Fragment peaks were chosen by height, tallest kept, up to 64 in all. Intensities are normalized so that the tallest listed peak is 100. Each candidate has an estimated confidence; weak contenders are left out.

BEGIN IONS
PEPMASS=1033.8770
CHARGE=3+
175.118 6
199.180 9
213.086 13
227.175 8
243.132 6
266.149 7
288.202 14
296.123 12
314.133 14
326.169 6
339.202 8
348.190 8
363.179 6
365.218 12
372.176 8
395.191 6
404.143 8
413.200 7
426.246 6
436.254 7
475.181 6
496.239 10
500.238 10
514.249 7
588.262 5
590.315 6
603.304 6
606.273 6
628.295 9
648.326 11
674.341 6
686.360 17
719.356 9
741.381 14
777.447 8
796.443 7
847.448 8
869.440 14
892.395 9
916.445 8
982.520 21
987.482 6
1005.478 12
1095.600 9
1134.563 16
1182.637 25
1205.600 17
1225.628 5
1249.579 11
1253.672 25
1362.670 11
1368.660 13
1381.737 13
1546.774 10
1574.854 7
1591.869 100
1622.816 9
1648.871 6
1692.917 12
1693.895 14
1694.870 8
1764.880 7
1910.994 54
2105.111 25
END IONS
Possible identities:
1. LLEEYALYPDTVTPLQASILQLQHGMR	0.99
Chemical formula: C140H223N35O42S | Calculated mass: 3098.6111 Da | Share of listed intensity explained: 54% | Bond coverage: 17 of 26 | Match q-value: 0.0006 | Residues the ladder does not order: E3-Y5, L7-Y8, P9-V12, P14-L15, G25-M26
Fragment matches:
y1: 175.118
a2: 199.180
int(PD): 213.086
b2: 227.175
int(LE): 243.132
int(PDT-H2O): 296.123
int(PDT): 314.133
int(PLQ): 339.202
int(YAL): 348.190
y3: 363.179
int(LEE): 372.176
int(PDTV): 413.200
y4: 500.238
int(PDTVT): 514.249
y5: 628.295
b5: 648.326
b6: 719.356
y6: 741.381
y14^2+: 796.443
y7: 869.440
y8: 982.520
y9: 1095.600
y10: 1182.637
y11: 1253.672
y12: 1381.737
y14-NH3: 1574.854
y14: 1591.869
y15: 1692.917
y19: 2105.111

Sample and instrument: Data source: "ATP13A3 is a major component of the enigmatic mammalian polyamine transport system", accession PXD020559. Derived from Cricetulus griseus. The study asks why mutant Chinese hamster ovary cells (CHO-MG) take up less polyamine and resist the polyamine synthesis inhibitor MGBG. Label-free membrane proteomics compared four biological replicates each of wild-type CHO and CHO-MG cells, alongside genome sequencing and knockdown or complementation of ATP13A3. Cleaved with trypsin. The spectra were recorded on Q Exactive HF. Where isotope peaks gave a fragment's charge, it was converted to its singly charged m/z.